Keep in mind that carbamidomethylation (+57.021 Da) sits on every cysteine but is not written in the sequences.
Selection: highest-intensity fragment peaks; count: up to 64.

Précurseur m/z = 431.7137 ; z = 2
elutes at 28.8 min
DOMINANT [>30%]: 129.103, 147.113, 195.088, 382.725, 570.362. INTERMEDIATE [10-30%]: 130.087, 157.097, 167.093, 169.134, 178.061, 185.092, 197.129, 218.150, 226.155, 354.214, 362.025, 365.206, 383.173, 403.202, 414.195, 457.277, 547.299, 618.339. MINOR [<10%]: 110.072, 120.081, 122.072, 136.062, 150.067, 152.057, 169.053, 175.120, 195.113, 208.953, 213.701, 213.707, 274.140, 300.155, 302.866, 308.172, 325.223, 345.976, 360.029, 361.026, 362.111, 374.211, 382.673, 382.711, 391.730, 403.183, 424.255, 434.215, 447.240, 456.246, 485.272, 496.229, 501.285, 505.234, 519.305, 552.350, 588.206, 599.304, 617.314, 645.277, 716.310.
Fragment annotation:
| m/z | ion |
|---|---|
| 110.072 | imm H |
| 129.103 | y1-H2O |
| 130.087 | y1-NH3 |
| 147.113 | y1 |
| 167.093 | a2 |
| 195.088 | b2 |
| 218.150 | y2 |
| 308.172 | b3 |
| 354.214 | y7-H3PO4 2+ |
| 382.725 | prec-H3PO4 2+ |
| 403.202 | y7 2+ |
| 434.215 | b5-H3PO4 |
| 457.277 | y5-H3PO4 |
| 547.299 | b6-H3PO4 |
| 570.362 | y6-H3PO4 |
| 618.339 | b7-H3PO4 |
| 645.277 | b6 |
| 716.310 | b7 |
Best candidate: GHLS(+79.97)GLAK
Conf.: 0.99
Calculated mass: 861.4110 Da
Precursor error: +2.2 ppm
Share of listed intensity explained: 56%
Bond coverage: 5 of 7
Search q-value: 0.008
Precursor neutral mass: 861.413 Da
Order not shown by the fragments: S4-L6

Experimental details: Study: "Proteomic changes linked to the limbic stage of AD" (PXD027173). This one is from Homo sapiens. Recorded for this sample: material: brain tissue, entorhinal cortex; clinical group: Alzheimer's disease (Braak stage III-IV); extract: Fe(III)-IMAC phosphopeptide enrichment. Digestion enzyme: trypsin. The spectra come from Q Exactive HF, and fragmentation was by HCD.